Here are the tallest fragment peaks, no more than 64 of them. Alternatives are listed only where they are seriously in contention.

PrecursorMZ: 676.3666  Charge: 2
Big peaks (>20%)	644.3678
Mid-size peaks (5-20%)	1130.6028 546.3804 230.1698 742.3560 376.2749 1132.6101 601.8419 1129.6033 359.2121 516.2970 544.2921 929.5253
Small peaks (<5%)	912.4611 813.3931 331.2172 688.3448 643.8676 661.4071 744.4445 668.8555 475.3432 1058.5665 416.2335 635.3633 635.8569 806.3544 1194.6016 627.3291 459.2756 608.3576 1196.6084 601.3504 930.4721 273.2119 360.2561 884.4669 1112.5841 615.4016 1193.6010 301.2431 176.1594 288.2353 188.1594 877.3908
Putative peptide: [+229.1629]-EGQM[+15.9949]DAVK[+229.1629] (0.99)
Mods: a TMT 6/10/11-plex tag on the N-terminus, oxidation on M4 and a TMT 6/10/11-plex tag on K8; Cleavages seen: 7 of 7; Protein: RH72336p (Vps2, Q9VBI3)
Marked peaks: 230.1698 is whole tag; 331.2172 is a1; 359.2121 is b1; 376.2749 is y1; 416.2335 is b2; 475.3432 is y2; 516.2970 is a3; 544.2921 is b3; 546.3804 is y3; 627.3291 is b4-CH4SO; 644.3678 is parent-CH4SO 2+; 661.4071 is y4; 742.3560 is b5-CH4SO; 744.4445 is y5-CH4SO; 806.3544 is b5; 813.3931 is b6-CH4SO; 877.3908 is b6; 912.4611 is b7-CH4SO; 929.5253 is y7-CH4SO

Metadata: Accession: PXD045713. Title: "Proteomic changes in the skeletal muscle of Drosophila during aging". The specimen is from Drosophila melanogaster. Peptides were produced with trypsin as the protease. Note that the data were acquired on Orbitrap Fusion with HCD fragmentation.